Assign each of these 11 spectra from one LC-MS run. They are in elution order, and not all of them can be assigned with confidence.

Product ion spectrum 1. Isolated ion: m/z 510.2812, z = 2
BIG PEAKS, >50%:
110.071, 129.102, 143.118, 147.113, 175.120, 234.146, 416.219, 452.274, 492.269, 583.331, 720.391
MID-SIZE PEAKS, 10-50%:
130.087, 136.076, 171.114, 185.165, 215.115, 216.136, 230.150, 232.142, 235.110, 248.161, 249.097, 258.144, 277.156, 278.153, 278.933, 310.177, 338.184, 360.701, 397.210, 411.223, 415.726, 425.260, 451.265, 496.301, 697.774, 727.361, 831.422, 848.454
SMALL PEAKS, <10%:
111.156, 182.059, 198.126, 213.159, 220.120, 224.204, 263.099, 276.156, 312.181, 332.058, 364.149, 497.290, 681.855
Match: AVQHSALHR at M+1 (very high)
Theoretical neutral mass: 1017.5468 Da; Matched intensity: 36%; Bonds covered: 7 of 8; Protein match: Chitinase-related protein 1 (BmChiR1, Q9BLI6); Protein positions: 347-355; Measured neutral mass: 1018.548 Da (M+1 peak); Order taken from the database: A1-V2
Peak labels: 110.071 = imm. H, 143.118 = a2, 171.114 = b2, 175.120 = y1, 312.181 = y2, 360.701 = y6++, 415.726 = y7-H2O++, 416.219 = y7-NH3++, 425.260 = y3, 496.301 = y4, 583.331 = y5, 720.391 = y6, 831.422 = y7-NH3, 848.454 = y7

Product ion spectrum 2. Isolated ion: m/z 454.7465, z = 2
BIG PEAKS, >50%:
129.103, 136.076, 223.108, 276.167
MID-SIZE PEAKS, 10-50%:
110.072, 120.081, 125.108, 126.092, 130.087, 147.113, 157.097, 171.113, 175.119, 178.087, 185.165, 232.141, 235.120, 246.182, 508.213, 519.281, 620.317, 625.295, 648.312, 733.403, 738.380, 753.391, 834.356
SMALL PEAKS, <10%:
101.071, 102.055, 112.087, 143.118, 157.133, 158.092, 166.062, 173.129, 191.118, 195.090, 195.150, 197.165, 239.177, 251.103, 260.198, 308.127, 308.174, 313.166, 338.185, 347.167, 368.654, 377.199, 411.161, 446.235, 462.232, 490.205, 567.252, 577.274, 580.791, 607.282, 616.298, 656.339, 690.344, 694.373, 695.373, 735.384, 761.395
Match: [Acetyl]-KLYADTR (high)
Theoretical neutral mass: 907.4763 Da; Precursor mass error: +2.3 ppm; Matched intensity: 35%; Bonds covered: 5 of 6; Protein match: Lamin Dm0 (101743323, A0A8R1WPW6); Protein positions: 203-209; Measured neutral mass: 907.478 Da; Order taken from the database: A4-D5
Peak labels: 112.087 = imm. R-NH3, 136.076 = imm. Y, 143.118 = a1, 158.092 = y1-NH3, 171.113 = b1, 175.119 = y1, 223.108 = y4-NH3++, 276.167 = y2, 446.235 = p-NH3++, 462.232 = y4, 607.282 = y5-H2O, 616.298 = b5-NH3, 625.295 = y5, 738.380 = y6

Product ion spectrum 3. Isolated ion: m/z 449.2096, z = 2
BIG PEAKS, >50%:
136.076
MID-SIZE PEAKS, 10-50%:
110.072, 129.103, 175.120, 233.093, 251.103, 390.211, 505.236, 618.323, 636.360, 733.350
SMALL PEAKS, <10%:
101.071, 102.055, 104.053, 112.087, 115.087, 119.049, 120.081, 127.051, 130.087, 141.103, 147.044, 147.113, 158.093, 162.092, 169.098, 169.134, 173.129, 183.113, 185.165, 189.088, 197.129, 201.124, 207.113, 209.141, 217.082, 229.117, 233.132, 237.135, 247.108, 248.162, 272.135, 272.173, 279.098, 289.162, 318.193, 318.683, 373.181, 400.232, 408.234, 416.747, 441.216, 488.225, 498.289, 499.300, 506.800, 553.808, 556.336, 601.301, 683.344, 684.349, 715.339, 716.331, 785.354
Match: YDLDTNR at M+1 (very high)
Theoretical neutral mass: 895.4036 Da; Matched intensity: 53%; Bonds covered: 6 of 6; Measured neutral mass: 896.405 Da (M+1 peak); Order taken from the database: none
Peak labels: 112.087 = imm. R-NH3, 136.076 = imm. Y, 158.093 = y1-NH3, 175.120 = y1, 189.088 = int DT-CO, 201.124 = int DL-CO, 217.082 = int DT, 229.117 = int DL, 251.103 = a2, 272.135 = y2-NH3, 279.098 = b2, 289.162 = y2, 373.181 = y3-NH3, 390.211 = y3, 505.236 = y4, 601.301 = y5-NH3, 618.323 = y5, 715.339 = y6-H2O, 733.350 = y6

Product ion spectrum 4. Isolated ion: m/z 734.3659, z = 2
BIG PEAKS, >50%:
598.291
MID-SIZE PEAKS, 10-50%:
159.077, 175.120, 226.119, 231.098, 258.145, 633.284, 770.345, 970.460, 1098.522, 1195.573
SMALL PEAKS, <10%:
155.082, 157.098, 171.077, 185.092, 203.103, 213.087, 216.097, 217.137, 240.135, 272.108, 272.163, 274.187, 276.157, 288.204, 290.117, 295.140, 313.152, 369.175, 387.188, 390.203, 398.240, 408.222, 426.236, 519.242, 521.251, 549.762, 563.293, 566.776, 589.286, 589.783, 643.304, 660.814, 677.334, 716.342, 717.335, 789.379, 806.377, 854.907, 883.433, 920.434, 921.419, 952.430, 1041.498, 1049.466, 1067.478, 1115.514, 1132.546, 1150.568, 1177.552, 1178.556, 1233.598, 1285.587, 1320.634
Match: TGIPGASLHNENEK at M+1 (very high)
Theoretical neutral mass: 1465.7161 Da; Matched intensity: 67%; Bonds covered: 12 of 13; Protein match: Carboxypeptidase Q (101744086, A0A8R2ALN5); Protein positions: 416-429; Measured neutral mass: 1466.717 Da (M+1 peak); Order taken from the database: T1-G2
Peak labels: 155.082 = int PG, 159.077 = b2, 216.097 = int GAS, 226.119 = int PGA, 258.145 = y2-H2O, 272.163 = b3, 276.157 = y2, 313.152 = int PGAS, 390.203 = y3, 398.240 = a5, 408.222 = b5-H2O, 426.236 = b5, 519.242 = y4, 521.251 = y9++, 549.762 = y10++, 563.293 = int PGASLH, 589.286 = y11-H2O++, 589.783 = y11-NH3++, 598.291 = y11++, 633.284 = y5, 660.814 = b13++, 770.345 = y6, 883.433 = y7, 970.460 = y8, 1041.498 = y9, 1098.522 = y10, 1177.552 = y11-H2O, 1178.556 = y11-NH3, 1195.573 = y11, 1320.634 = b13

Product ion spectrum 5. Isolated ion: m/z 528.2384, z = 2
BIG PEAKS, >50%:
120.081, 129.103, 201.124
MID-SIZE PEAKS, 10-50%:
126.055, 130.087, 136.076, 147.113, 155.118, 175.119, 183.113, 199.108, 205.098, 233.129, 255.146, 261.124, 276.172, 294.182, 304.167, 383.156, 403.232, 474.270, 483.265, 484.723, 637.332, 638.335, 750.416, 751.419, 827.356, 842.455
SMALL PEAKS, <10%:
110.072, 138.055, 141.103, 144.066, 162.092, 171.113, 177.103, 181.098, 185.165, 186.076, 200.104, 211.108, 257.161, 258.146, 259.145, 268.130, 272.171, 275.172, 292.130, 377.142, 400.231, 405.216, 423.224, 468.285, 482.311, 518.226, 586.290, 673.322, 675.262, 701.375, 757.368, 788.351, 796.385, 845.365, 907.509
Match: D[Dehydrated]IGDSYEFK (high)
Theoretical neutral mass: 1054.4607 Da; Precursor mass error: +1.4 ppm; Matched intensity: 43%; Bonds covered: 7 of 8; Measured neutral mass: 1054.462 Da; Order taken from the database: D1-I2
Peak labels: 120.081 = imm. F, 129.103 = y1-H2O, 130.087 = y1-NH3, 136.076 = imm. Y, 147.113 = y1, 183.113 = a2, 211.108 = b2, 268.130 = b3, 276.172 = y2-H2O, 294.182 = y2, 383.156 = b4, 405.216 = y3-H2O, 423.224 = y3, 586.290 = y4, 673.322 = y5, 788.351 = y6, 827.356 = y7-H2O, 845.365 = y7

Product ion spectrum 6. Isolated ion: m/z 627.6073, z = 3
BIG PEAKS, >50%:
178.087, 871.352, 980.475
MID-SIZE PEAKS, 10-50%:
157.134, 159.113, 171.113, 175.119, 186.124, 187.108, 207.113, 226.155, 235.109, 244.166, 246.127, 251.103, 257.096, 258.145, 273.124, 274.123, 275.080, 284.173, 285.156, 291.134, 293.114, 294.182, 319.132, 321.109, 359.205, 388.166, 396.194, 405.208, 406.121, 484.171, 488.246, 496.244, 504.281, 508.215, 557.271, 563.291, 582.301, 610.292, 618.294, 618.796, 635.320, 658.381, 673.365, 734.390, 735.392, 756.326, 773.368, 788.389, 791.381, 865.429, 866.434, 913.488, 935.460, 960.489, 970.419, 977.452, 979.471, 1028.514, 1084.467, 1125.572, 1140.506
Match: [Acetyl]-YDYAYSVADPHTGDHK (low)
Measured neutral mass: 1879.800 Da
Peak labels: 178.087 = a1, 284.173 = y2, 293.114 = a2, 321.109 = b2, 396.194 = y7++, 484.171 = b3, 557.271 = y5, 773.368 = y7-H2O, 791.381 = y7, 977.452 = y9

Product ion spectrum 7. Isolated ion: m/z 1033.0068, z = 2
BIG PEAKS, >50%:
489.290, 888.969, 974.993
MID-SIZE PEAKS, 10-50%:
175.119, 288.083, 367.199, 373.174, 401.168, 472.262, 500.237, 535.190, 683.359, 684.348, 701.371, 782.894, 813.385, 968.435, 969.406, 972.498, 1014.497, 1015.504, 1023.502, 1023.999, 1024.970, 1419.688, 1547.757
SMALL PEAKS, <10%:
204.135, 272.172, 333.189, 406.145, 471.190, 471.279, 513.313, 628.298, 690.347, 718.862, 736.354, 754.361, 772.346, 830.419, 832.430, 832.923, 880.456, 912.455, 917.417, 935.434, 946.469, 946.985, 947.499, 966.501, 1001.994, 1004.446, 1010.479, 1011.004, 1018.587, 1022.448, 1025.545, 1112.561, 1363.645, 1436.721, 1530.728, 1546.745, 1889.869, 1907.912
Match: N[Deamidated]GDLVQGSYSLVEPDGTRR at M+1 (high)
Theoretical neutral mass: 2062.9920 Da; Matched intensity: 74%; Bonds covered: 13 of 18; Measured neutral mass: 2063.999 Da (M+1 peak); Order taken from the database: Y9-S10, L11-V12, P14-D15, G16-R18
Peak labels: 175.119 = y1, 288.083 = b3, 373.174 = a4, 401.168 = b4, 471.279 = y4-H2O, 472.262 = y4-NH3, 489.290 = y4, 500.237 = b5, 628.298 = b6, 683.359 = y6-H2O, 684.348 = y6-NH3, 690.347 = y12++, 701.371 = y6, 718.862 = y13++, 772.346 = b8, 782.894 = y14++, 813.385 = y7-NH3, 830.419 = y7, 832.430 = y15++, 880.456 = y16-NH3++, 888.969 = y16++, 912.455 = y8-NH3, 946.469 = y17++, 974.993 = y18++, 1004.446 = b10-H2O, 1022.448 = b10, 1023.502 = p-H2O++, 1023.999 = p-NH3++, 1025.545 = y9-NH3, 1112.561 = y10-NH3, 1363.645 = b13, 1419.688 = y13-NH3, 1436.721 = y13, 1547.757 = y14-NH3

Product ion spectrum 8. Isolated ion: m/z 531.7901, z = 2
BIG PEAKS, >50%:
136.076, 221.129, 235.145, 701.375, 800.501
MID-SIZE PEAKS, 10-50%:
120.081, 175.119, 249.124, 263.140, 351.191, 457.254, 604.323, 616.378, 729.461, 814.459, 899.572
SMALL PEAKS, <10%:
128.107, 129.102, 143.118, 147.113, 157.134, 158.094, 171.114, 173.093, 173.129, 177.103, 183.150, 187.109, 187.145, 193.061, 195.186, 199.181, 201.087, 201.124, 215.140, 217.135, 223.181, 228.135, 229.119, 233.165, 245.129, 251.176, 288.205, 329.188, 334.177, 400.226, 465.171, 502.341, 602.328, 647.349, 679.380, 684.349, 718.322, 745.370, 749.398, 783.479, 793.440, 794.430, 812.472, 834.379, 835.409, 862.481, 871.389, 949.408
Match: TFLPFGAGPR (very high)
Theoretical neutral mass: 1061.5658 Da; Precursor mass error: -0.2 ppm; Matched intensity: 35%; Bonds covered: 5 of 9; Protein match: unspecific monooxygenase (CYP9G3, B1AAB3); Protein positions: 458-467; Measured neutral mass: 1061.566 Da; Termini: one end was not made by the enzyme; Order taken from the database: T1-F2, G6-P9
Peak labels: 120.081 = imm. F, 158.094 = y1-NH3, 175.119 = y1, 221.129 = a2, 249.124 = b2, 351.191 = y7++, 457.254 = y5, 604.323 = y6, 684.349 = y7-NH3, 701.375 = y7, 814.459 = y8

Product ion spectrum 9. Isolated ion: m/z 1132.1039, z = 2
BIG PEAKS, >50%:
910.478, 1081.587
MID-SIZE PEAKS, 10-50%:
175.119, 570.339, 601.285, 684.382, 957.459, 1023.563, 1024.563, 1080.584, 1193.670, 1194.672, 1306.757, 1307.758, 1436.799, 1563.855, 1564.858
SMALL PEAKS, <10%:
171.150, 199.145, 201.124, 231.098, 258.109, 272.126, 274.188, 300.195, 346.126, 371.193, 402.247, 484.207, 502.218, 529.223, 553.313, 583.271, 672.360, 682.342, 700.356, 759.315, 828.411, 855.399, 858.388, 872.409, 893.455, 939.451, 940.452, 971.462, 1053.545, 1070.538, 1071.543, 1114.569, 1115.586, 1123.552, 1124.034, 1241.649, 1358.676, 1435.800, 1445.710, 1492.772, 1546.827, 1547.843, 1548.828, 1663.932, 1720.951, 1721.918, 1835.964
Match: VVTEN[Deamidated]GVQEILGLPENPAQVR (high)
Theoretical neutral mass: 2262.1856 Da; Precursor mass error: +3.4 ppm; Matched intensity: 77%; Bonds covered: 15 of 20; Protein match: Uncharacterized protein (101742613, A0A8R2AQY0); Protein positions: 210-230; Measured neutral mass: 2262.193 Da; Order taken from the database: E4-G6, P14-E15, P17-A18
Peak labels: 171.150 = a2, 175.119 = y1, 199.145 = b2, 201.124 = int VT, 231.098 = int TE, 258.109 = int QE, 272.126 = int N[Deamidated]GV, 274.188 = y2, 300.195 = b3, 346.126 = int TEN[Deamidated], 371.193 = int QEI, 402.247 = y3, 553.313 = y5-NH3, 570.339 = y5, 583.271 = b6-H2O, 601.285 = b6, 672.360 = a7, 682.342 = b7-H2O, 684.382 = y6, 700.356 = b7, 828.411 = b8, 893.455 = y8-NH3, 910.478 = y8, 939.451 = b9-H2O, 940.452 = b9-H2O M+1, 957.459 = b9, 1023.563 = y9, 1024.563 = y9 M+1, 1070.538 = b10, 1071.543 = b10 M+1, 1080.584 = y10, 1081.587 = y10 M+1, 1193.670 = y11, 1194.672 = y11 M+1, 1306.757 = y12, 1435.800 = y13, 1546.827 = y14-NH3, 1547.843 = y14-NH3 M+1, 1563.855 = y14

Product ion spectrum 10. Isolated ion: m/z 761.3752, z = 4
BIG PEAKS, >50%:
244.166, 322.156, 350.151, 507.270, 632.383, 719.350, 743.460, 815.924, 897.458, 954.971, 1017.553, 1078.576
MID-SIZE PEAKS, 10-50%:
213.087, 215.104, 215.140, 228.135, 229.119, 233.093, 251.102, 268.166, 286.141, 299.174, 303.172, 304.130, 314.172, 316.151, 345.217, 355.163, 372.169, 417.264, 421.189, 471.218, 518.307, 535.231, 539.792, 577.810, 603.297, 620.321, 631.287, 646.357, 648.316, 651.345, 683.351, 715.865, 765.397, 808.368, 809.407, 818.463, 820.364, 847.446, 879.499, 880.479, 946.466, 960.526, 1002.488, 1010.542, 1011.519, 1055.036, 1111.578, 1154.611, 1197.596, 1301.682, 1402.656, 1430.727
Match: YWANIGDLSLDYTVEFHGLKPDFGQR at M+1 (very high)
Theoretical neutral mass: 3040.4719 Da; Matched intensity: 68%; Bonds covered: 19 of 25; Measured neutral mass: 3041.472 Da (M+1 peak); Order taken from the database: Y1-W2, G6-D7, P21-D22, F23-R26
Peak labels: 213.087 = int PD, 228.135 = int NI, 229.119 = int DL, 286.141 = int IGD, 299.174 = int ANI, 316.151 = int DLS, 322.156 = a2, 350.151 = b2, 372.169 = int WAN, 421.189 = b3, 507.270 = y4, 535.231 = b4, 577.810 = y10++, 620.321 = a5, 631.287 = b5-NH3, 648.316 = b5, 651.345 = y11++, 715.865 = y12++, 719.350 = y6, 765.397 = y13++, 815.924 = y14++, 820.364 = b7, 847.446 = y7, 897.458 = y15++, 946.466 = y16-NH3++, 954.971 = y16++, 960.526 = y8, 1011.519 = y17++, 1017.553 = y9, 1055.036 = y18++, 1111.578 = y19++, 1154.611 = y10, 1197.596 = y21++, 1301.682 = y11, 1430.727 = y12

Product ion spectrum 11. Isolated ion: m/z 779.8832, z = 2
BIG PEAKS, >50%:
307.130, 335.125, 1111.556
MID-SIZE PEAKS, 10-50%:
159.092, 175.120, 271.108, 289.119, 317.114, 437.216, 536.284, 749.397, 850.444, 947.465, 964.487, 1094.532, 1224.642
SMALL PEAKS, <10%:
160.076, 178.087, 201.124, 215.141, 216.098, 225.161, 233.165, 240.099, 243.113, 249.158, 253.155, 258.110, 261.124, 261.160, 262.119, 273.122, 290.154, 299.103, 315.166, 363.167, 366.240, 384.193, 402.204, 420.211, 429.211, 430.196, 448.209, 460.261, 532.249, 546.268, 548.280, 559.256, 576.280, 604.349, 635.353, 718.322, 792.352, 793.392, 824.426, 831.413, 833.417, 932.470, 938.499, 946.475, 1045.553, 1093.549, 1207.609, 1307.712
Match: [Acetyl]-EYIFNTNVVFDR (moderate)
Measured neutral mass: 1557.752 Da
Peak labels: 175.120 = y1, 216.098 = int NT, 233.165 = int IF-CO, 261.160 = int IF, 262.119 = int FN, 273.122 = y2-NH3, 307.130 = a2, 315.166 = int TNV, 317.114 = b2-H2O, 335.125 = b2, 363.167 = int FNT, 420.211 = a3, 429.211 = int NTNV, 430.196 = b3-H2O, 437.216 = y3, 448.209 = b3, 536.284 = y4, 635.353 = y5, 749.397 = y6, 792.352 = b6-H2O, 833.417 = y7-NH3, 850.444 = y7, 946.475 = y8-H2O, 947.465 = y8-NH3, 964.487 = y8, 1093.549 = y9-H2O, 1094.532 = y9-NH3, 1111.556 = y9, 1207.609 = y10-NH3, 1224.642 = y10

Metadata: Source organism: Bombyx mori. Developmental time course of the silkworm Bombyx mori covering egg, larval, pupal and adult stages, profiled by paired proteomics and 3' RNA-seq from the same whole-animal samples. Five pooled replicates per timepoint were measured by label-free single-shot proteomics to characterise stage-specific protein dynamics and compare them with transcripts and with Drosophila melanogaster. Sample details: material: whole animal; time: pupa, day 3 post-pupation; stage: pupa. Digestion protease: trypsin. Spectra were acquired by HCD fragmentation; the instrument was Orbitrap Exploris 480.